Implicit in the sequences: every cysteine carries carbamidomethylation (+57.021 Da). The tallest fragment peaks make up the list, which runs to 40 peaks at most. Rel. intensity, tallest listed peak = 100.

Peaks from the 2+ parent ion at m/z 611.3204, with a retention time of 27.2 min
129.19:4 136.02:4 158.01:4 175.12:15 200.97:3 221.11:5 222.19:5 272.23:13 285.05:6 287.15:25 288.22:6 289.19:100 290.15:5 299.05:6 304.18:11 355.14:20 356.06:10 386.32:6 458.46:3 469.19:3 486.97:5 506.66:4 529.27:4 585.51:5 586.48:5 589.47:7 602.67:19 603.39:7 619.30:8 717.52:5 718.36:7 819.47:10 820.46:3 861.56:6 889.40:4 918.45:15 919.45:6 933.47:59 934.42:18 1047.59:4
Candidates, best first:
1. FRVTVNTDNR - 0.99
Mods: none
Formula: C51H84N18O17
Calculated monoisotopic mass: 1220.6262 Da
Mass error: +0.1 ppm
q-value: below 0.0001
Neutral mass: 1220.626 Da
Order taken from the database: F1-R2, T7-D8
Marked peaks:
158.01,y1-NH3
175.12,y1
272.23,y2-NH3
287.15,b2-NH3
289.19,y2
304.18,b2
585.51,b5-H2O
586.48,b5-NH3
603.39,b5
619.30,y5
717.52,b6
718.36,y6
819.47,y7
820.46,y7 isotope
918.45,y8
919.45,y8 isotope
933.47,b8
934.42,b8 isotope
1047.59,b9

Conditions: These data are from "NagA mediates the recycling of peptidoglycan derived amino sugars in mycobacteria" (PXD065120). Organism: Mycolicibacterium smegmatis. The sample: material: whole cells; medium: Middlebrook 7H9; time: mid-exponential phase (OD600 0.8); genotype: wild type. enzyme=trypsin. Mass spectrometer used: Orbitrap Fusion. Low-resolution MS/MS; allow 0.5 m/z on fragment masses.